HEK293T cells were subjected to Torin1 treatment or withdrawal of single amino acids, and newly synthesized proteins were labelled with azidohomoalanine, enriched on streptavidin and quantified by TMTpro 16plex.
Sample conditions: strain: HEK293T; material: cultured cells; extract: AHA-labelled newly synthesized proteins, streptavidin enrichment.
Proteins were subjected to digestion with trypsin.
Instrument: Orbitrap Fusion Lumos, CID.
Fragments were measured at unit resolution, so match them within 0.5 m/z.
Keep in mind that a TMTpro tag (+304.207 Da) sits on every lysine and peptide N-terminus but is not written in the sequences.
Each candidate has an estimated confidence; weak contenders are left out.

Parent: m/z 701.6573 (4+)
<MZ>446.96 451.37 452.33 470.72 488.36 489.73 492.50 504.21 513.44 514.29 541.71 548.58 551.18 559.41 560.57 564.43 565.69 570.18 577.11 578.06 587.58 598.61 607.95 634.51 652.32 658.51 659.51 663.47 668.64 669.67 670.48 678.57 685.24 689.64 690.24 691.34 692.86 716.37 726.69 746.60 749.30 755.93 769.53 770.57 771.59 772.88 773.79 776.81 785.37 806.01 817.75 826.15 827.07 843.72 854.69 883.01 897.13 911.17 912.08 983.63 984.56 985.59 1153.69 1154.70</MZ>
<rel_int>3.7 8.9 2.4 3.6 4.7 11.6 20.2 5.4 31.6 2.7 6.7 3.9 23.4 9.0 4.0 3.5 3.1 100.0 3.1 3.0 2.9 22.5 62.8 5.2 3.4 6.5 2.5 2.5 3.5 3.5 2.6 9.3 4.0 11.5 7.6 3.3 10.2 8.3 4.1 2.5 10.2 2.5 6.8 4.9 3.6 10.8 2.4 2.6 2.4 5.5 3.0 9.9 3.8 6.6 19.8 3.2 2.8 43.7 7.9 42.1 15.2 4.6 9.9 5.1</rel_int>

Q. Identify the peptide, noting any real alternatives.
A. RDELLAQHAAGALGLPDLVAVLTR (0.99)

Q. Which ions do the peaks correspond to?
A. 488.36 = y4, 492.50 = y9^2+, 513.44 = b12^3+, 551.18 = b13^3+, 559.41 = y5, 560.57 = y5 isotope, 570.18 = b14^3+, 607.95 = b15^3+, 658.51 = y6, 659.51 = y6 isotope, 678.57 = b17^3+, 716.37 = b18^3+, 749.30 = b19^3+, 772.88 = b20^3+, 826.15 = b13^2+, 854.69 = b14^2+, 911.17 = b15^2+, 983.63 = y9, 984.56 = y9 isotope, 1153.69 = y11, 1154.70 = y11 isotope

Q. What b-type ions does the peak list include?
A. b12, b13, b14, b15, b17, b18, b19 and b20.

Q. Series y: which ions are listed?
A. y4, y5, y6, y9 and y11.

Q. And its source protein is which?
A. Epiplakin (EPPK1, P58107), residues 2673 to 2696.